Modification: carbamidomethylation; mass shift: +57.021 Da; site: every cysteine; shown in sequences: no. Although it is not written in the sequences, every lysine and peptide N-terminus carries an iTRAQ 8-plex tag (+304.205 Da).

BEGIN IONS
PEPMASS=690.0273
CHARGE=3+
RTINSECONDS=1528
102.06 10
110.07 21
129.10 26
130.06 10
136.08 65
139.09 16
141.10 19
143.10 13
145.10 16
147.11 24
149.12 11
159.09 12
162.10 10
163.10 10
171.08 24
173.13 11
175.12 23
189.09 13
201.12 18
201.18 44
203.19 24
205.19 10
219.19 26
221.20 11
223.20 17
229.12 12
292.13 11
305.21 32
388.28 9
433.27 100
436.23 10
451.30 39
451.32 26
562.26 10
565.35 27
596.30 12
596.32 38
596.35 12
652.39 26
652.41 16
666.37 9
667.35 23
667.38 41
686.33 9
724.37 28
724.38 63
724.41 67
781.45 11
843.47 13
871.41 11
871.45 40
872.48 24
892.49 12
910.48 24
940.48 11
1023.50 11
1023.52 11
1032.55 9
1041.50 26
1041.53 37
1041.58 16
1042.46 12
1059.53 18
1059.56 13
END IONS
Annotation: 451.32 = y1 +K, 565.35 = y2 +N, 652.39 = y3 +S, 910.48 = y5 +EE, 433.27 = b1 +Q, 596.32 = b2 +Y, 667.38 = b3 +A, 724.38 = b4 +G, 871.45 = b5 +F, 1059.53 = b7 +ST, 940.48 = b6-H2O, 1041.53 = b7-H2O, 292.13 = int(YAG), 102.06 = imm E, 136.08 = imm Y, 305.21 = cleaved tag
Peptide: QYAGFSTVEESNK
Probability correct: 0.99
Chemical formula: C77[13C]14H142N22[15N]2O30; Theoretical neutral mass: 2067.0734 Da; Error: -6.4 ppm; Matched intensity: 41%; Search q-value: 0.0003; Protein match: Methylmalonyl-CoA mutase, mitochondrial (MMUT, A0ABI7YG47); Location: 109-121; Measured neutral mass: 2067.060 Da

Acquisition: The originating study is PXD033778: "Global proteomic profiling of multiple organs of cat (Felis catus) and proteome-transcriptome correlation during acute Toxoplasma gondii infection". Material from Felis catus was analysed. Experimental condition: time: 7 days post-infection. Digestion enzyme: trypsin. Recorded on TripleTOF 5600.